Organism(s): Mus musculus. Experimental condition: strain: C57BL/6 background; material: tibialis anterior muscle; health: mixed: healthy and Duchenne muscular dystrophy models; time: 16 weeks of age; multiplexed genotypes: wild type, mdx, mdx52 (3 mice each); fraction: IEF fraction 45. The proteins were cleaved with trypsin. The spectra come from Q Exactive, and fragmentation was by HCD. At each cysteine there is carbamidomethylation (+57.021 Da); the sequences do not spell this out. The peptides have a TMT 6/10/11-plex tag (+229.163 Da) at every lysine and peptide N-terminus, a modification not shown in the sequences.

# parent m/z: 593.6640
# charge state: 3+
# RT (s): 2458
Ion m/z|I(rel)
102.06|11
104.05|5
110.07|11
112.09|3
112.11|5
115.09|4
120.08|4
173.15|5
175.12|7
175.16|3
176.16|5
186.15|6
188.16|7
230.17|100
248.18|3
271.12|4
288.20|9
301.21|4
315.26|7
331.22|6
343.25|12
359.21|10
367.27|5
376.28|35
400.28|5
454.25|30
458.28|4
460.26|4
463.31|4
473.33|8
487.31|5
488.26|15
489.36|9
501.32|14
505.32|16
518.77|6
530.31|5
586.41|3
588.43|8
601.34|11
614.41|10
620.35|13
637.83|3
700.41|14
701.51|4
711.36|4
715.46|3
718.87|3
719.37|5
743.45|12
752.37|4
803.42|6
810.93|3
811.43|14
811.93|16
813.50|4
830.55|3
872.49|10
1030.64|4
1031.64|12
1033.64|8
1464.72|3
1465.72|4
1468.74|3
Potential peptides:
  LGTLEEMRDEK (99%)
PTMs: only the fixed ones; Formula: C70[13C]8H133N17[15N]2O25S; Calculated mass: 1777.9650 Da; Error: +2.9 ppm; Intensity explained: 54%; Backbone bonds with an ion: 9 of 10; From protein: Myosin-4 (Myh4, Q5SX39); Protein's organism: Mus musculus; Order not shown by the fragments: M7-R8
Assigned peaks:
102.06	imm(E)
104.05	imm(M)
112.09	imm(R-NH3)
230.17	tag ion
315.26	a1
343.25	b1
376.28	y1
400.28	b2
454.25	y5(2+)
473.33	a3
487.31	y2-H2O
501.32	b3
505.32	y2
518.77	y6(2+)
586.41	a4
614.41	b4
620.35	y3
637.83	b9(2+)
718.87	y10(2+)
719.37	y10(2+) isotope
743.45	b5
872.49	b6